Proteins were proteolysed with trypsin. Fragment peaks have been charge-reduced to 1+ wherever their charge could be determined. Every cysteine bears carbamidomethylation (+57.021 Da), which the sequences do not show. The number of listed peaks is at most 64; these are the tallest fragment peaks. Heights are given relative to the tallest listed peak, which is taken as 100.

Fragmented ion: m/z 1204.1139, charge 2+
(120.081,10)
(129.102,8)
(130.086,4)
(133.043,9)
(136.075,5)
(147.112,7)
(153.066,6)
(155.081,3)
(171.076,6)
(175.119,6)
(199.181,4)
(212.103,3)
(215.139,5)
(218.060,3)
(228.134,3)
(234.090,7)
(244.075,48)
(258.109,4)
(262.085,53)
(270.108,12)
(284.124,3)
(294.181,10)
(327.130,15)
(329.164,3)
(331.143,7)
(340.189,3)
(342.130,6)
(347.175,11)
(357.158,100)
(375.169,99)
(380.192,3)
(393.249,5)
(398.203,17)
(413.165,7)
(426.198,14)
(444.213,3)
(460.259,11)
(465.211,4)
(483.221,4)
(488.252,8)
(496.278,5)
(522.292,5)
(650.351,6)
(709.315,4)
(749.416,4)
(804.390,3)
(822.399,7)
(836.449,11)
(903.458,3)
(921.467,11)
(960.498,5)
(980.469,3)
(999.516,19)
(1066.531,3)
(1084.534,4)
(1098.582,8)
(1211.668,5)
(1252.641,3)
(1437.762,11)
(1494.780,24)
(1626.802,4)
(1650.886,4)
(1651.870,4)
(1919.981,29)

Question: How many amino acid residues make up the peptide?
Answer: Its length is 22 residues.

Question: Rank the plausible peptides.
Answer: CTLIPGDGVGPELVYSVQEVFK
Confidence: firm, 99%

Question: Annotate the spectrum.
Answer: 120.08 (imm F) | 129.10 (y1-H2O+) | 130.09 (y1-NH3+) | 133.04 (a1+) | 136.08 (imm Y) | 147.11 (y1+) | 155.08 (int. PG) | 215.14 (int. TL) | 228.13 (int. VQ) | 234.09 (a2+) | 244.08 (b2-H2O+) | 258.11 (int. QE) | 262.09 (b2+) | 270.11 (int. PGD) | 284.12 (int. GPE) | 294.18 (y2+) | 327.13 (int. PGDG) | 340.19 (int. PEL) | 347.18 (a3+) | 357.16 (b3-H2O+) | 375.17 (b3+) | 393.25 (y3+) | 426.20 (int. PGDGV) | 460.26 (a4+) | 483.22 (int. PGDGVG) | 488.25 (b4+) | 522.29 (y4+) | 650.35 (y5+) | 749.42 (y6+) | 836.45 (y7+) | 903.46 (y17-NH3++) | 960.50 (y18++) | 999.52 (y8+) | 1098.58 (y9+) | 1211.67 (y10+) | 1437.76 (y12+) | 1494.78 (y13+) | 1650.89 (y15+) | 1919.98 (y18+)

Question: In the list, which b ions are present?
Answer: b2, b3 and b4.

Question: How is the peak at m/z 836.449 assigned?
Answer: The signal at m/z 836.449 corresponds to y7+, namely the last 7 residues (SVQEVFK), charge 1+.

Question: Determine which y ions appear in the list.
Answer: y1, y2, y3, y4, y5, y6, y7, y8, y9, y10, y12, y13, y15 and y18.

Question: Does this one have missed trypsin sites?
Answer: None were missed.